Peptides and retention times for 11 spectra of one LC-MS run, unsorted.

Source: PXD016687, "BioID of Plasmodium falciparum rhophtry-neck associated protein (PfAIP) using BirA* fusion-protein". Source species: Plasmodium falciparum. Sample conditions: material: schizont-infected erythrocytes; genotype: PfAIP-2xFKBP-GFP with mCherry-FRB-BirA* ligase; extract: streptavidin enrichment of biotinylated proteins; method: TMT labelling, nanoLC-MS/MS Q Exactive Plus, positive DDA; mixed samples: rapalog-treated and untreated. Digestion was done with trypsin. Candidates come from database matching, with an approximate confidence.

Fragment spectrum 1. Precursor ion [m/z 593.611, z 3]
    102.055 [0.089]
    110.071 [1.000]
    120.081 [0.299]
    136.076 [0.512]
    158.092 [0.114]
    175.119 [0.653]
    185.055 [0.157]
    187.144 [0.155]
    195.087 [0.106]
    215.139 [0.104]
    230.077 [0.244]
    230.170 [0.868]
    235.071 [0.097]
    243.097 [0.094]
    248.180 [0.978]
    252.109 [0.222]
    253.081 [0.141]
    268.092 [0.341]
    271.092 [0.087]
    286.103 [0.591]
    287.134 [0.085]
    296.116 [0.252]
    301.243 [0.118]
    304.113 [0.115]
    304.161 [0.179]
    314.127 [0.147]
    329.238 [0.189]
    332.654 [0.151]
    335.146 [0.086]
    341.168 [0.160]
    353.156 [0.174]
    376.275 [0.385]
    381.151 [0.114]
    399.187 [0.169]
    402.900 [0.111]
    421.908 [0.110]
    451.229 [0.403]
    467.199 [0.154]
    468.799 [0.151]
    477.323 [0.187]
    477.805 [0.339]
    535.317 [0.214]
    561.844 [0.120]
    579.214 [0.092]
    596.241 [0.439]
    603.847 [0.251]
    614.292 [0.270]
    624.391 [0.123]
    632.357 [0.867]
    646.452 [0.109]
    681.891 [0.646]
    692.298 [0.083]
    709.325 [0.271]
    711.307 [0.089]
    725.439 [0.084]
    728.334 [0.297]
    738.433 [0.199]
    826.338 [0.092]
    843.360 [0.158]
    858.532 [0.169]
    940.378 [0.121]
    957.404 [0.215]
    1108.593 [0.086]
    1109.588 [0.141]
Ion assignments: 110.071 imm H; 175.119 y1; 136.076 imm Y; 596.241 b5; 451.229 y3; 120.081 imm F; 728.334 y5; 709.325 b6; 614.292 y4; 957.404 y7; 304.161 y2; 353.156 b3; 843.360 y6; 467.199 b4; 940.378 y7-17; 158.092 y1-17; 381.151 int HNE; 826.338 y6-17; 579.214 b5-17; 711.307 y5-17; 102.055 imm E; 335.146 b3-18; 287.134 y2-17; 692.298 b6-17
Best match: TNHNELLNDNYFER - 99%
Eluted at 56.4 min

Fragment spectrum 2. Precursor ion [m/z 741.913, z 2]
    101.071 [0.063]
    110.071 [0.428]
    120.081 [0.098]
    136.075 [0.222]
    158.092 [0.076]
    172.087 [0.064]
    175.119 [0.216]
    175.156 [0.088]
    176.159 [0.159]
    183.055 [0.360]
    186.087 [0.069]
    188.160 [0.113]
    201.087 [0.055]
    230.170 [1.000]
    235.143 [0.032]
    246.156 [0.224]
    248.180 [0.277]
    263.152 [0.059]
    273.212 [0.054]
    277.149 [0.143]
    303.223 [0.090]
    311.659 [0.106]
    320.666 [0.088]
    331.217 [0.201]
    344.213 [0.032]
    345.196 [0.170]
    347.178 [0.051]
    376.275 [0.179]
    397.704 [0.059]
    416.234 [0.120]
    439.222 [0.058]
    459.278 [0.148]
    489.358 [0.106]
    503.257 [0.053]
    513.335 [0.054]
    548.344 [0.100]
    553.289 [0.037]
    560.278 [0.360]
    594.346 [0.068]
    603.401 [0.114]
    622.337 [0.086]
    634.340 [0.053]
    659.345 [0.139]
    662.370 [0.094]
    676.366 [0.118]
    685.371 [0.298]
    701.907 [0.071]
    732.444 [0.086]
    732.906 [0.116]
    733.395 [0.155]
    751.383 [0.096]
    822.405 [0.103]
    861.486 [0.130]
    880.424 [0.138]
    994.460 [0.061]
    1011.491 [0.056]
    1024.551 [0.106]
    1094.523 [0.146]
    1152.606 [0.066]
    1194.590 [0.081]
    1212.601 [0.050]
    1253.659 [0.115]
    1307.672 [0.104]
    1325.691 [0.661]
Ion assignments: 230.170 intact tag; 136.075 imm Y; 331.217 b1; 733.395 parent-17^2+; 459.278 b2; 880.424 b5; 861.486 y5; 676.366 b7^2+; 732.906 parent-18^2+; 603.401 y3; 489.358 y2; 1024.551 y6; 751.383 b4; 303.223 a1; 732.444 y4; 622.337 b3; 594.346 a3; 1152.606 y7; 101.071 imm Q; 994.460 b6
Best match: (+229.16)-TQYEENK(+229.16)L - 99%
Eluted at 47.1 min

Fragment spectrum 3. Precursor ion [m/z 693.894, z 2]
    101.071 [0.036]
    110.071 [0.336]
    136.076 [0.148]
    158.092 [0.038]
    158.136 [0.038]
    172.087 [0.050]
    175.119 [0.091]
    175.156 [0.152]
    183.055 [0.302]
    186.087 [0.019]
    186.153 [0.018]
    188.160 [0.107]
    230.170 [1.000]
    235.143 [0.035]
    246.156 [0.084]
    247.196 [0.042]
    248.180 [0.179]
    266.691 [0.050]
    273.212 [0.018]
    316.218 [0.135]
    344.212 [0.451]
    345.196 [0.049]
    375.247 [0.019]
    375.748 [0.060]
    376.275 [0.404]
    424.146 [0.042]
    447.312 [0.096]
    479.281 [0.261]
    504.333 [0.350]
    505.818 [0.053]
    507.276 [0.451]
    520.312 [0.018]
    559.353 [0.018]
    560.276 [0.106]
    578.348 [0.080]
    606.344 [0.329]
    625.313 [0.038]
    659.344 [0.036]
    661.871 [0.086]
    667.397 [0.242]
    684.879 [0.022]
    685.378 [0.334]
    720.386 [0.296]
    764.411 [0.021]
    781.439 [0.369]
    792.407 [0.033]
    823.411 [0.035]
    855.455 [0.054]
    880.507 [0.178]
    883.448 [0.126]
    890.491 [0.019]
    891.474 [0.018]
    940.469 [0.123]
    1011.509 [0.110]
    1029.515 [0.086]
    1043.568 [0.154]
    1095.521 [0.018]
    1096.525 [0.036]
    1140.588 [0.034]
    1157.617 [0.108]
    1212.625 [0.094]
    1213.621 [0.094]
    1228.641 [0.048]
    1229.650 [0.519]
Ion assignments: 230.170 intact tag; 344.212 b1; 507.276 b2; 376.275 y1; 781.439 y5; 504.333 y3; 685.378 parent-17^2+; 606.344 b3; 720.386 b4; 479.281 a2; 667.397 y4; 880.507 y6; 1043.568 y7; 136.076 imm Y; 316.218 a1; 883.448 b5; 940.469 b6; 1011.509 b7; 447.312 y2; 578.348 a3; 855.455 a5; 764.411 y5-17
Best match: (+229.16)-NYVNYGAK(+229.16) - 99%
Eluted at 44.1 min

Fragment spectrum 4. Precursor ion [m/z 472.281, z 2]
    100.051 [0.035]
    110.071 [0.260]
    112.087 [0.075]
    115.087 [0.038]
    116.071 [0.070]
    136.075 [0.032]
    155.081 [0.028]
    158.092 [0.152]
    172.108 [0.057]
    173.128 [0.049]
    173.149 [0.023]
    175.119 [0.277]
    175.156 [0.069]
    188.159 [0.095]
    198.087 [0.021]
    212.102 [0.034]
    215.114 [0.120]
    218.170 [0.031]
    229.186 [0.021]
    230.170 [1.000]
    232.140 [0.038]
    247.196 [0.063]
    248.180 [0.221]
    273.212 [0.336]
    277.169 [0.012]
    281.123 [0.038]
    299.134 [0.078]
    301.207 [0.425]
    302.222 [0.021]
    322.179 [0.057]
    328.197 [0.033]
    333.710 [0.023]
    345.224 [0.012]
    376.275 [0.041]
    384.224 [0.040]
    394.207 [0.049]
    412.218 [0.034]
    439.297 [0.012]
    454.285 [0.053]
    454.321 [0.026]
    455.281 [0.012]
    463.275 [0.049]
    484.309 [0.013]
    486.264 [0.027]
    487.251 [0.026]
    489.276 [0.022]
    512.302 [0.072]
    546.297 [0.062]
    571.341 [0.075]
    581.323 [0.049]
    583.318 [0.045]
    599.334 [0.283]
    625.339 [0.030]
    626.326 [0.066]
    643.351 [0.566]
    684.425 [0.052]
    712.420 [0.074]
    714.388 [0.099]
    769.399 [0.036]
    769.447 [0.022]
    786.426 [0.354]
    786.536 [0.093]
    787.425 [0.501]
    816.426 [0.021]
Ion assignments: 230.170 intact tag; 643.351 y7; 301.207 b1; 273.212 a1; 599.334 b5; 175.119 y1; 158.092 y1-17; 215.114 y2-17; 299.134 int PGGS; 112.087 imm R-17; 571.341 a5; 712.420 b6; 512.302 b4; 626.326 y7-17; 546.297 y6; 322.179 y7^2+; 684.425 a6; 463.275 parent-18^2+; 581.323 b5-18; 232.140 y2; 212.102 int PGG; 412.218 int PGGSI; 328.197 y3-17; 625.339 y7-18; 155.081 int PG; 489.276 y5; 484.309 a4; 455.281 b3; 345.224 y3
Best match: (+229.16)-APGGSIGR - 99%
Eluted at 21.1 min

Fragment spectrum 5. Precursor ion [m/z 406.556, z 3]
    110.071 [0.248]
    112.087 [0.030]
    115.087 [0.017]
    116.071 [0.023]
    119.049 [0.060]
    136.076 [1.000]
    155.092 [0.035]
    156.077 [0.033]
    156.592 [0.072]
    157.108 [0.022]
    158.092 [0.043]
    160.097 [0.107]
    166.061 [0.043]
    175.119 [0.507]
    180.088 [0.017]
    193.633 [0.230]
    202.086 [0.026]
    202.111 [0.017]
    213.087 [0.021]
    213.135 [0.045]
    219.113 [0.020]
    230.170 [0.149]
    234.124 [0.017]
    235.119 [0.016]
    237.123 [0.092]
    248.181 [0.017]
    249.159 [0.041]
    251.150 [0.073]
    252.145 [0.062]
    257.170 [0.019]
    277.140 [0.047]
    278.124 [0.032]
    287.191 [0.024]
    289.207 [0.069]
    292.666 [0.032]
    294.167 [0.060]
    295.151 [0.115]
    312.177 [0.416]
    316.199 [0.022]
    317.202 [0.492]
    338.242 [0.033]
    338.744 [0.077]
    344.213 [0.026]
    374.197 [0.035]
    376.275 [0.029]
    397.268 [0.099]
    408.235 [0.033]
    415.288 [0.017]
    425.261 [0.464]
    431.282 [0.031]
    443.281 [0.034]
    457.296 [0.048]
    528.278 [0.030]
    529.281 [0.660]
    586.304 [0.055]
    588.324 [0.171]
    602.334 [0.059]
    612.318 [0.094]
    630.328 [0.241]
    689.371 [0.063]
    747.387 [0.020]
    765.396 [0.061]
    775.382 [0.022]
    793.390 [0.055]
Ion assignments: 136.076 imm Y; 529.281 b3; 175.119 y1; 317.202 b1; 425.261 y3; 312.177 y2; 110.071 imm H; 630.328 b4; 588.324 y4; 230.170 intact tag; 295.151 y2-17; 612.318 b4-18; 251.150 int IH; 156.592 y2^2+; 289.207 a1; 689.371 y5; 765.396 a5; 294.167 y2-18; 602.334 a4; 793.390 b5; 213.135 y3^2+; 158.092 y1-17; 408.235 y3-17; 112.087 imm R-17; 157.108 y1-18; 775.382 b5-18; 213.087 int PD
Best match: (+229.16)-SPDTYIHR - 99%
Eluted at 29.5 min

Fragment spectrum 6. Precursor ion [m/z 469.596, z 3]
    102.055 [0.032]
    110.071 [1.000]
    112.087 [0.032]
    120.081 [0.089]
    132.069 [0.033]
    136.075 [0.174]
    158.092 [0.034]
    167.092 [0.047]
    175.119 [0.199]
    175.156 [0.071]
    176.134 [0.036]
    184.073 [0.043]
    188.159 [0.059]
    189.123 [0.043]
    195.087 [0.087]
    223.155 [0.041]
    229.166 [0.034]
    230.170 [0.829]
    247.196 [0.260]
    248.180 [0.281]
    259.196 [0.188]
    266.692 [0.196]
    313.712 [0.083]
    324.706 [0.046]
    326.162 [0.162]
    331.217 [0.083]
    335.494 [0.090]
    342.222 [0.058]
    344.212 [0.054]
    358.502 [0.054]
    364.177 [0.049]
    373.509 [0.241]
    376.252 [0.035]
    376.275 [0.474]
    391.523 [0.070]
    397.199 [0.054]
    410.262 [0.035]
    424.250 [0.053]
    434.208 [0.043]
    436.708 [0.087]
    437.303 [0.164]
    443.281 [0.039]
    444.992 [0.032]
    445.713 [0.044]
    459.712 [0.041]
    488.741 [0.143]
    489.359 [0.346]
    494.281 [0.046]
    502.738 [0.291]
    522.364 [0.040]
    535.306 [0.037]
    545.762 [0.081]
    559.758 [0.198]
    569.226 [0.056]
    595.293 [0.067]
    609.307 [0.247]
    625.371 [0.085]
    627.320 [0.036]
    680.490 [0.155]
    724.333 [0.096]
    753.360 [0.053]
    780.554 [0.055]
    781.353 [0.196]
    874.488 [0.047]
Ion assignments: 110.071 imm H; 230.170 intact tag; 376.275 y1; 489.359 y2; 609.307 b3; 781.353 b5; 136.075 imm Y; 724.333 b4; 331.217 b1; 313.712 y3^2+; 342.222 y4^2+; 753.360 a5; 494.281 b2; 459.712 b6^2+
Best match: (+229.16)-TYDN(+0.98)GHIK(+229.16) - 99%
Eluted at 30.5 min

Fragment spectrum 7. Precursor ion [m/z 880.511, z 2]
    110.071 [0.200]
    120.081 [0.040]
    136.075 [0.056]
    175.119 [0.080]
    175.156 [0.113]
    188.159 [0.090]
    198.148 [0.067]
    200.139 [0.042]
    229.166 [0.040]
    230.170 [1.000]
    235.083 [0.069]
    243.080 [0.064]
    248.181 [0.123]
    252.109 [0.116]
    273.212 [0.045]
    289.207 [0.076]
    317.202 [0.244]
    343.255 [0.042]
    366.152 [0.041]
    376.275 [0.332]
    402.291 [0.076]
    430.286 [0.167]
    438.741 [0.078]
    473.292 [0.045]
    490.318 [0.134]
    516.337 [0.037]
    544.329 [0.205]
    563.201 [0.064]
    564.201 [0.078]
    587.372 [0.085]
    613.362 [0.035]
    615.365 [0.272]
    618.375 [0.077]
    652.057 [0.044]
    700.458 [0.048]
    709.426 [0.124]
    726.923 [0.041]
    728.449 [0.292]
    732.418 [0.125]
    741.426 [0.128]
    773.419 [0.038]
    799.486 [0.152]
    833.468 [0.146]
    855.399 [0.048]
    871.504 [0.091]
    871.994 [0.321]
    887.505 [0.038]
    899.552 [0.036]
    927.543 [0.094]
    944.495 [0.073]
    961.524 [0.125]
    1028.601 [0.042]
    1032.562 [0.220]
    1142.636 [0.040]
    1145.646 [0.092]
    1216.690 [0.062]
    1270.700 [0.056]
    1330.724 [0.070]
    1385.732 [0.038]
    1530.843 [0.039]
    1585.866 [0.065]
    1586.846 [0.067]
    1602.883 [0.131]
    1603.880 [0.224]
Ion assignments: 230.170 intact tag; 376.275 y1; 871.994 parent-17^2+; 728.449 b5; 615.365 b4; 317.202 b1; 1032.562 y7; 544.329 b3; 430.286 b2; 799.486 b6; 833.468 y5; 490.318 y2; 732.418 y4; 961.524 y6; 927.543 b7; 1145.646 y8; 871.504 parent-18^2+; 587.372 a4; 618.375 y3; 289.207 a1; 402.291 a2; 944.495 y6-17; 1330.724 y10; 1216.690 y9; 1270.700 b10; 700.458 a5; 473.292 y2-17; 1028.601 b8; 1142.636 b9; 516.337 a3; 899.552 a7
Best match: (+229.16)-SINALAQTNQNK(+229.16) - 99%
Eluted at 50.9 min

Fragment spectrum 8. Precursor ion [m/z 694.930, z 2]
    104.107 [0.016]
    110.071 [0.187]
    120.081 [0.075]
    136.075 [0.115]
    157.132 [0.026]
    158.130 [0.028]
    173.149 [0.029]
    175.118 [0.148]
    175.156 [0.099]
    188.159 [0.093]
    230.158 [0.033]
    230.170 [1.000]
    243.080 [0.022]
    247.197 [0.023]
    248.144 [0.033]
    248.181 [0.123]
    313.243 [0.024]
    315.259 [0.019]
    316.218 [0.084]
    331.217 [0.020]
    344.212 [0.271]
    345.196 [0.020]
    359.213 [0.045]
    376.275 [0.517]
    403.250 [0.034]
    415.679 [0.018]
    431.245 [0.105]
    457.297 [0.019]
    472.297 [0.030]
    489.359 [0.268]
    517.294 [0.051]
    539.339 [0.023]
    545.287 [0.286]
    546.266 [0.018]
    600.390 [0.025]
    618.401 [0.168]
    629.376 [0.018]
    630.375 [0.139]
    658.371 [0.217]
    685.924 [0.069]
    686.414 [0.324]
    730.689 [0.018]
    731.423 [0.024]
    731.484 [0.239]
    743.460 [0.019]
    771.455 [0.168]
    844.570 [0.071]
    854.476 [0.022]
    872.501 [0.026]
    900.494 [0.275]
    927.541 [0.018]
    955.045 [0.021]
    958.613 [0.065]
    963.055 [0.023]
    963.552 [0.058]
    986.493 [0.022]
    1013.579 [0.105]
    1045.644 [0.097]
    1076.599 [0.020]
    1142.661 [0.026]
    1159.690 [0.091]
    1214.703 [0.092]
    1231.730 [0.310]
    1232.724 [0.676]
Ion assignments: 230.170 intact tag; 376.275 y1; 686.414 parent-17^2+; 545.287 b3; 900.494 b6; 344.212 b1; 489.359 y2; 731.484 y4; 658.371 b4; 771.455 b5; 618.401 y3; 630.375 a4; 431.245 b2; 1013.579 b7; 1045.644 y7; 316.218 a1; 844.570 y5; 685.924 parent-18^2+; 958.613 y6; 517.294 a3; 403.250 a2; 872.501 a6; 600.390 y3-18; 743.460 a5
Best match: (+229.16)-NSNILELK(+229.16) - 99%
Eluted at 76.3 min

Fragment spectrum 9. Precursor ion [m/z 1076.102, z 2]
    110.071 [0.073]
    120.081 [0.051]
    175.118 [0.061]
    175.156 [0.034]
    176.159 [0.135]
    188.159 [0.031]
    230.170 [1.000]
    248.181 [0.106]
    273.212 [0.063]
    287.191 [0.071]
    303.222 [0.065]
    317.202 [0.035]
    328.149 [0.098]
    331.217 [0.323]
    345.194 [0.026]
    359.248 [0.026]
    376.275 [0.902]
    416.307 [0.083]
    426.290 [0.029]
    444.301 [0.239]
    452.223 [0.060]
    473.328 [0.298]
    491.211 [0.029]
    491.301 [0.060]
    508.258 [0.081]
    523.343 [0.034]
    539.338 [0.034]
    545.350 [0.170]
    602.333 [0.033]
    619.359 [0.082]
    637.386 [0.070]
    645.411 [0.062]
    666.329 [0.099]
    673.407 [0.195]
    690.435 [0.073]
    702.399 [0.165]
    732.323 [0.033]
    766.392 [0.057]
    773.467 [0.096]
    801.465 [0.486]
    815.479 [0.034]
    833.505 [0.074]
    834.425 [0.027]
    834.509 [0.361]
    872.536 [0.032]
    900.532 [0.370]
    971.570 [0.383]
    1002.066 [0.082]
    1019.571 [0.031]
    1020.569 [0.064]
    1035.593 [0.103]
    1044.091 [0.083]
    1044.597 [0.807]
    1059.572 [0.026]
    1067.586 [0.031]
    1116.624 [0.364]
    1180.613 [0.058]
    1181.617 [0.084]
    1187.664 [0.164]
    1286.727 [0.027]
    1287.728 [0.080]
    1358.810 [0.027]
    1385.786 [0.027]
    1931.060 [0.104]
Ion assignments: 230.170 intact tag; 376.275 y1; 801.465 b5; 971.570 b7; 900.532 b6; 1116.624 y8-64; 331.217 b1; 444.301 b2; 673.407 b4; 545.350 b3; 702.399 y4-64; 1187.664 y9-64; 773.467 a5; 1181.617 y8 13C; 1044.091 parent-64^2+; 416.307 a2; 619.359 y3; 303.222 a1; 645.411 a4; 491.301 y2; 1180.613 y8; 766.392 y4; 120.081 imm F; 815.479 y5-64; 602.333 y3-17; 872.536 a6; 1019.571 y7-64; 1067.586 parent-17^2+; 426.290 b2-18; 1385.786 b11; 1286.727 y10-64; 359.248 y1-17
Best match: (+229.16)-TITQQVAPGFIM(+15.99)QN(+0.98)K(+229.16) - 99%
Eluted at 78.2 min

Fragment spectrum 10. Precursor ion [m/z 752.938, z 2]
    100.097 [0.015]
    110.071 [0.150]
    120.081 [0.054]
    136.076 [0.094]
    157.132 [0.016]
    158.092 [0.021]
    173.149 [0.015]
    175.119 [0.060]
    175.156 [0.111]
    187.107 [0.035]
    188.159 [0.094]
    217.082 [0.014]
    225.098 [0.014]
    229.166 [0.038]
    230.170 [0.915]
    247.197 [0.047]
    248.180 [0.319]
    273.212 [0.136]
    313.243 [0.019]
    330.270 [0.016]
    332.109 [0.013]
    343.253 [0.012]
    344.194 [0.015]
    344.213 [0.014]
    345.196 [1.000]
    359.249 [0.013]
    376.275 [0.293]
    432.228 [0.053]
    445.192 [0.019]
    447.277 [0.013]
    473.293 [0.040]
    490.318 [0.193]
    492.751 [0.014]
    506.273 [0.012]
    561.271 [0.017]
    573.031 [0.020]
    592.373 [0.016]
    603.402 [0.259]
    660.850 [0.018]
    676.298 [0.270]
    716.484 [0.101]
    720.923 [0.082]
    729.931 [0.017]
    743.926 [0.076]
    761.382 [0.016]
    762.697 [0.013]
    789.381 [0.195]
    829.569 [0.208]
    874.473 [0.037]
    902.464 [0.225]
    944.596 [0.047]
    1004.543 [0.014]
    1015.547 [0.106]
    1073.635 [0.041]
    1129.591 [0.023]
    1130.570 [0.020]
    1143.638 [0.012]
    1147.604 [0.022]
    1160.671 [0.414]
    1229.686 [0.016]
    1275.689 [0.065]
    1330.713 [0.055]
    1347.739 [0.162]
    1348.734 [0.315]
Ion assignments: 345.196 b1; 230.170 intact tag; 1160.671 y8; 376.275 y1; 676.298 b4; 603.402 y3; 902.464 b6; 829.569 y5; 789.381 b5; 490.318 y2; 1015.547 b7; 716.484 y4; 743.926 parent-18^2+; 432.228 b2; 944.596 y6; 1073.635 y7; 473.293 y2-17; 874.473 a6; 1129.591 b8; 445.192 int SEDL; 561.271 b3; 761.382 a5; 217.082 int SE; 332.109 int SED; 359.249 y1-17; 1143.638 y8-17
Best match: (+229.16)-N(+0.98)SEDLILNK(+229.16) - 99%
Eluted at 71.8 min

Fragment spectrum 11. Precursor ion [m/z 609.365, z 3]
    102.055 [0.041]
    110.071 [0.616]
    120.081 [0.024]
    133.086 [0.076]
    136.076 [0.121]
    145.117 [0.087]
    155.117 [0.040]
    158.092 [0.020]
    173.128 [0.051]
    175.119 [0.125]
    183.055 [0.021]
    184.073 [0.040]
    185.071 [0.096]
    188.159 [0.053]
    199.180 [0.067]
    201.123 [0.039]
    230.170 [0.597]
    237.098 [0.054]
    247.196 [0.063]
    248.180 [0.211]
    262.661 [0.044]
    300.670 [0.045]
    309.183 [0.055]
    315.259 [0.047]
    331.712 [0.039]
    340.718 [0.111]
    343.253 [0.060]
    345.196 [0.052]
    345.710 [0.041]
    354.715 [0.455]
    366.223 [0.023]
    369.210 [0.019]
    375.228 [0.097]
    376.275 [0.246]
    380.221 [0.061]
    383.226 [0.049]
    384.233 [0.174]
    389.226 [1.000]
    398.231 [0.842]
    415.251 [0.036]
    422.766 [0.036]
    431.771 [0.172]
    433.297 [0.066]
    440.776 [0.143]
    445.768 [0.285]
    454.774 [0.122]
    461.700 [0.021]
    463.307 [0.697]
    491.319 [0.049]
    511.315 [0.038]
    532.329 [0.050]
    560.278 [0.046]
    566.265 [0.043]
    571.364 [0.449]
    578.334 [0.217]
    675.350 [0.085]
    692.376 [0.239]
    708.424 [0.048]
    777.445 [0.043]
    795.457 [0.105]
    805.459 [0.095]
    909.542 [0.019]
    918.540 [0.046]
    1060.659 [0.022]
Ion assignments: 389.226 b5-18^2+; 398.231 b5^2+; 463.307 y2; 110.071 imm H; 230.170 intact tag; 354.715 b4^2+; 571.364 b3; 445.768 b6-18^2+; 376.275 y1; 692.376 y4; 578.334 y3; 454.774 b6^2+; 795.457 b5; 805.459 y5; 675.350 y4-17; 343.253 b1; 173.128 int SI-28; 708.424 b4; 315.259 a1; 918.540 y6; 777.445 b5-18; 345.710 b4-18^2+; 201.123 int SI; 511.315 b7^2+
Best match: (+229.16)-IIDHSIIINN(+0.98)SK(+229.16) - 99%
Eluted at 71.9 min